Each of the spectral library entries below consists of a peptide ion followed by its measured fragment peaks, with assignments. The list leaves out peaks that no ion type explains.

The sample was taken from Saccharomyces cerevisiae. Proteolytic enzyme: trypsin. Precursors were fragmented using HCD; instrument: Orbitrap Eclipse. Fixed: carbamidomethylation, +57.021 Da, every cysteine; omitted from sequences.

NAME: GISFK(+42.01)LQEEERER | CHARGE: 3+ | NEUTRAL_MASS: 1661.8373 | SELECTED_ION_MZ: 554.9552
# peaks
	(746.8746 1.00) "y11++"
	(629.8242 0.35) "y9++"
	(143.1184 0.32) "a2"
	(544.7718 0.25) "y8++"
	(703.3583 0.23) "y10++"
	(207.1135 0.11) "int SF-CO"
	(175.1198 0.09) "y1"
	(171.1135 0.07) "b2"
	(488.2298 0.06) "y7++"
	(405.2141 0.06) "b4"
	(235.1089 0.04) "int SF"
	(469.2419 0.04) "y10+++"
	(1071.5081 0.03) "y8-NH3"
	(738.3686 0.03) "y11-NH3++"
	(737.8684 0.03) "y11-H2O++"
	(958.4217 0.03) "y7-NH3"
	(258.1458 0.03) "b3"
	(242.1508 0.03) "int LQ"
	(290.1874 0.03) "int FK(+42.01)-CO"
	(830.3627 0.02) "y6-NH3"
	(318.1823 0.02) "int FK(+42.01)"
	(284.1985 0.02) "int K(+42.01)L"
	(240.1351 0.02) "b3-H2O"
	(256.2029 0.02) "int K(+42.01)L-CO"
Reliability: 99%

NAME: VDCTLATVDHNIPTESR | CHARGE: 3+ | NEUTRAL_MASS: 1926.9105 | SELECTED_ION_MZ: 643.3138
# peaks
	(589.2960 1.00) "y5"
	(670.3361 0.51) "y12++"
	(726.8778 0.44) "y13++"
	(777.4019 0.36) "y14++"
	(1068.5090 0.32) "y9"
	(914.9308 0.29) "y16++"
	(816.4238 0.29) "y7"
	(857.4171 0.28) "y15++"
	(953.4825 0.28) "y8"
	(634.8174 0.24) "y11++"
	(262.1519 0.20) "y2"
	(702.3802 0.19) "y6"
	(187.1084 0.18) "a2"
	(1268.6281 0.18) "y11"
	(215.1037 0.17) "b2"
	(1339.6637 0.16) "y12"
	(1167.5792 0.15) "y10"
	(477.2454 0.13) "y8++"
	(175.1196 0.12) "y1"
	(375.1346 0.09) "b3"
	(534.7588 0.09) "y9++"
	(661.3304 0.08) "y12-H2O++"
	(262.0867 0.08) "int CT"
	(276.0662 0.08) "int DC"
	(584.2939 0.07) "y10++"
	(718.3713 0.07) "y13-NH3++"
	(848.9083 0.07) "y15-NH3++"
Reliability: 99%

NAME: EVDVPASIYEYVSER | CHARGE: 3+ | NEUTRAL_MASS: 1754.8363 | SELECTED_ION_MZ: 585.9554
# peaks
	(653.3266 1.00) "y5"
	(945.4320 0.87) "y7"
	(782.3687 0.73) "y6"
	(490.2629 0.47) "y4"
	(391.1943 0.46) "y3"
	(326.1354 0.25) "b3-H2O"
	(201.1236 0.23) "a2"
	(293.1144 0.22) "int YE"
	(1145.5493 0.21) "y9"
	(344.1458 0.20) "b3"
	(256.1296 0.20) "int PAS"
	(443.2147 0.19) "b4"
	(238.1191 0.19) "int PAS-H2O"
	(175.1192 0.18) "y1"
	(265.1186 0.16) "int YE-CO"
	(425.2039 0.13) "b4-H2O"
	(187.1081 0.12) "int VS"
	(415.2190 0.11) "a4"
	(1058.5165 0.10) "y8"
	(169.0974 0.10) "int PA"
	(657.3227 0.09) "y11++"
	(811.4215 0.09) "b8"
	(1216.5862 0.09) "y10"
	(369.2142 0.08) "int PASI"
	(680.3250 0.08) "b7-H2O"
	(661.3192 0.07) "int PASIYE"
	(374.1689 0.07) "y3-NH3"
	(211.1082 0.07) "b2-H2O"
Reliability: 99%